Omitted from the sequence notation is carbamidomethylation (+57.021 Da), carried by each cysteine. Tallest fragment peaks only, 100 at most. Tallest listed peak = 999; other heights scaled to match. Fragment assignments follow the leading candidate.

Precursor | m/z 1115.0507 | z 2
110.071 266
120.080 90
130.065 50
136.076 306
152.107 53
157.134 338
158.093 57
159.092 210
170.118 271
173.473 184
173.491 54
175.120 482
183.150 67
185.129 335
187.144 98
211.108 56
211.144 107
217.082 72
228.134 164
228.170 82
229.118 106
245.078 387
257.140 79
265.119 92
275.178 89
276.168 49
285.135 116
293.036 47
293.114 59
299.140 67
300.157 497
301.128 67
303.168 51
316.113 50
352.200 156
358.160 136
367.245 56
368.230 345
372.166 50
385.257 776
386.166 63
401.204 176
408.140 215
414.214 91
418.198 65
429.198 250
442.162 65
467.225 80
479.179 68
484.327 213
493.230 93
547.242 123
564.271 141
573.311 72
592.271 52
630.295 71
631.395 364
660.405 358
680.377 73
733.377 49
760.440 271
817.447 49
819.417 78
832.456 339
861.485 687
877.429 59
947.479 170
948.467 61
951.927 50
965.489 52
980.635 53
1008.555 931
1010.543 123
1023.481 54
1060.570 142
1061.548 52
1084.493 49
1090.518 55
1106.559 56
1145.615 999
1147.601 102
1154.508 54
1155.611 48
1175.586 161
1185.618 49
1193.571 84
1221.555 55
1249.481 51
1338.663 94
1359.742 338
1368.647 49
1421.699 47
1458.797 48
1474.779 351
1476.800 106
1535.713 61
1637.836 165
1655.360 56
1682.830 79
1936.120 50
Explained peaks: imm. H = 110.07; imm. F = 120.08; imm. Y = 136.08; a2 = 157.13; y1-NH3 = 158.09; y1 = 175.12; internal PL-CO = 183.15; b2 = 185.13; internal PL = 211.14; internal DE-CO = 217.08; internal LD = 229.12; internal DE = 245.08; internal HF-CO = 257.14; internal EY-CO = 265.12; internal HF = 285.14; internal EY = 293.11; b3 = 300.16; internal K(hib)H = 352.20; internal LDE = 358.16; y3-H2O = 367.25; y3-NH3 = 368.23; y3 = 385.26; a4 = 401.20; internal DEY = 408.14; b4 = 429.20; internal YYD = 442.16; internal DK(hib)H = 467.23; y4 = 484.33; internal YDK(hib) = 493.23; a5 = 564.27; y9²⁺ = 573.31; b5 = 592.27; internal YDK(hib)H = 630.30; y5 = 631.40; y10²⁺ = 680.38; y6 = 760.44; y12²⁺ = 819.42; y7 = 861.49; y8 = 1008.56; b8 = 1084.49; y9 = 1145.62; b9 = 1221.56; y10 = 1359.74; y11 = 1474.78; y12 = 1637.84
Peptide candidates:
* ALDEYYDK(hib)HFTEFVPLR: 0.90
Elemental formula: C105H149N23O31
Precursor mass error: +3.5 ppm
Share of listed intensity explained: 68%
Backbone bonds with an ion: 14 of 16
Protein: V-type proton ATPase catalytic subunit A (Atp6v1a, P50516)
Location: 460-476
Taxon: Mus musculus
Precursor neutral mass: 2228.087 Da
Order not shown by the fragments: A1-L2, P15-L16

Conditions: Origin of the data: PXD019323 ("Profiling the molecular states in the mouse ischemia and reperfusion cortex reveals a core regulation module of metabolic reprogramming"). Species: Mus musculus. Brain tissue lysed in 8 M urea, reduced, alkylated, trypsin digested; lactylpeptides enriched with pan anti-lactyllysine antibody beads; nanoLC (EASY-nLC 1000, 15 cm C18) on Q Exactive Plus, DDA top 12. Proteolysis: trypsin. Setup: Q Exactive Plus, HCD.